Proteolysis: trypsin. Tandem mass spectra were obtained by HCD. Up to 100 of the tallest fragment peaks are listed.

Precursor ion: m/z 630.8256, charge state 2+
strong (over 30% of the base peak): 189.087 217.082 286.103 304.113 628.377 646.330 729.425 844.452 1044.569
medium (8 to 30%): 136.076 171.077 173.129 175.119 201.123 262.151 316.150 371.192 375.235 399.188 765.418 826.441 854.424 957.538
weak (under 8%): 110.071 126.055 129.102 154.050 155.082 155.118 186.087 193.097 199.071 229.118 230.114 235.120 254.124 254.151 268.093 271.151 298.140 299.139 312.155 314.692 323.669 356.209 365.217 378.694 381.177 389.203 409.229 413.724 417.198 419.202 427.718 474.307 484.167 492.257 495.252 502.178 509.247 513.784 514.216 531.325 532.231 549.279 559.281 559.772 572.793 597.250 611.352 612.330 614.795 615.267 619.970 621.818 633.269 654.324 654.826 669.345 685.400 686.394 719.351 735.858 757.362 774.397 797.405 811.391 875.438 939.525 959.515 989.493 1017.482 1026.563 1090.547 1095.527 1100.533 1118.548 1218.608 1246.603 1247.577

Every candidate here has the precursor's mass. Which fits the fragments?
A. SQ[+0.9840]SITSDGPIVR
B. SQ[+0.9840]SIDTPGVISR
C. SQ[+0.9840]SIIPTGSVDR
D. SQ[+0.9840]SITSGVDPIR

(B)
Matched ions (b and y): 7 for A, 16 for B, 7 for C and 7 for D.

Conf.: very strong
Peaks accounted for:
- 175.119: y1
- 262.151: y2
- 375.235: y3
- 474.307: y4
- 531.325: y5
- 628.377: y6
- 314.692: y6++
- 729.425: y7
- 365.217: y7++
- 844.452: y8
- 957.538: y9
- 1044.569: y10
- 217.082: b2
- 304.113: b3
- 417.198: b4
- 633.269: b6
- 611.352: y6-NH3
- 356.209: y7-H2O++
- 826.441: y8-H2O
- 413.724: y8-H2O++
- 939.525: y9-H2O
- 1026.563: y10-H2O
- 513.784: y10-H2O++
- 199.071: b2-H2O
- 286.103: b3-H2O
- 399.188: b4-H2O
- 514.216: b5-H2O
- 615.267: b6-H2O
- 189.087: a2
- 389.203: a4
- 621.818: prec-H2O++
- 155.082: int PG
- 173.129: int SI-CO
- 201.123: int SI
- 229.118: int ID
- 254.151: int PGV
- 298.140: int SID-H2O
- 316.150: int SID